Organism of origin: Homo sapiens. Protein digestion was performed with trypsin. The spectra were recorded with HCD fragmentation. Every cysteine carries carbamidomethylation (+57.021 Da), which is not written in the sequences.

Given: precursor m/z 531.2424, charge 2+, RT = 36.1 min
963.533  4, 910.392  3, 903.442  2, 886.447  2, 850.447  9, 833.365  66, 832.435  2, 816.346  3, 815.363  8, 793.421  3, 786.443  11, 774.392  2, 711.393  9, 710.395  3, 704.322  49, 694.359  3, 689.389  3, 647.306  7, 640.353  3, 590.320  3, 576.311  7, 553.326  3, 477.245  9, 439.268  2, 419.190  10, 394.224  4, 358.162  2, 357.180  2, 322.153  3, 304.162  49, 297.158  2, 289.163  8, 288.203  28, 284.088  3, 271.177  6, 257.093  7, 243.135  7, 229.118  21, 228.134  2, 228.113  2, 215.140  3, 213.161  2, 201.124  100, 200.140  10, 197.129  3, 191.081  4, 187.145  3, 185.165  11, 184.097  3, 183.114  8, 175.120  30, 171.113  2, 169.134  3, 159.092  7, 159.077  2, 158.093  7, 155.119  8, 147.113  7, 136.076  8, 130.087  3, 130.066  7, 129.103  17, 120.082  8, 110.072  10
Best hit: N[+0.9840]LEGDLDER
Conf.: 99%
Formula: C42H68N12O20
Calculated mass: 1060.4673 Da
Explained intensity: 57%
Protein: Cyclin-I2 (CCNI2, Q6ZMN8)
Position in protein: 112-120
Organism: Homo sapiens
Measured neutral mass: 1060.470 Da
Residues whose order the peaks leave open: N1-L2, D5-L6
Marked peaks:
m/z 175.12: y1+ +R
m/z 304.16: y2+ +E
m/z 419.19: y3+ +D
m/z 647.31: y5+ +DL
m/z 704.32: y6+ +G
m/z 833.37: y7+ +E
m/z 229.12: b2+ +N[+0.9840]L
m/z 358.16: b3+ +E
m/z 158.09: y1-NH3+
m/z 815.36: y7-H2O+
m/z 816.35: y7-NH3+
m/z 201.12: a2+
m/z 215.14: int. LE-CO
m/z 243.14: int. LE